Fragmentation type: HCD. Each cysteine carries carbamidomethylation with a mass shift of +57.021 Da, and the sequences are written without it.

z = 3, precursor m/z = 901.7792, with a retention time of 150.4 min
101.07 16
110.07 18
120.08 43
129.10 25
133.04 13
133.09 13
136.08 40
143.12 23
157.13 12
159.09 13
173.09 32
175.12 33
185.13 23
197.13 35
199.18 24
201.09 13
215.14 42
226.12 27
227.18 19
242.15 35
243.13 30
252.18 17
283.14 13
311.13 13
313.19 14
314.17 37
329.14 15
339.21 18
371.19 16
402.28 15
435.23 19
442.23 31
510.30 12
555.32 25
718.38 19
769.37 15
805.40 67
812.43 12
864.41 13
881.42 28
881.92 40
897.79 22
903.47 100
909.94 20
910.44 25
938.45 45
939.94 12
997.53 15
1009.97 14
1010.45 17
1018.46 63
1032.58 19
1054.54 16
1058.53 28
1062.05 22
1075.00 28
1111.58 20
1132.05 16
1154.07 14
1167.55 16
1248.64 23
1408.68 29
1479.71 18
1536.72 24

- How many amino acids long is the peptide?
  The peptide has 26 residues.

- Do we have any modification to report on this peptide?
  No, there is none to report.

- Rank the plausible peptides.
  {"GALEALLCGGPQGACSEKVSATREEL": "99%"}

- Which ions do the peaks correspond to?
  101.07 a2
133.04 Imm-C(cam)
242.15 b3
243.13 y2-H2O
283.14 internal-GPQ
314.17 internal-ALE
371.19 b4
442.23 b5
555.32 b6
718.38 y6
805.40 y7
881.42 y16++
881.92 y16++ iso1
909.94 y17++
910.44 y17++ iso1
938.45 y18++
1009.97 y19-NH3++
1018.46 y19++
1032.58 y9
1075.00 y20++
1248.64 y11
1408.68 y12
1479.71 y13
1536.72 y14

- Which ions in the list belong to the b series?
  b3, b4, b5 and b6.

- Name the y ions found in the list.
  y6, y7, y9, y11, y12, y13, y14, y16, y17, y18, y19 and y20.

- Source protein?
  Marginal zone B- and B1-cell-specific protein (MZB1, Q8WU39), residues 164 to 189.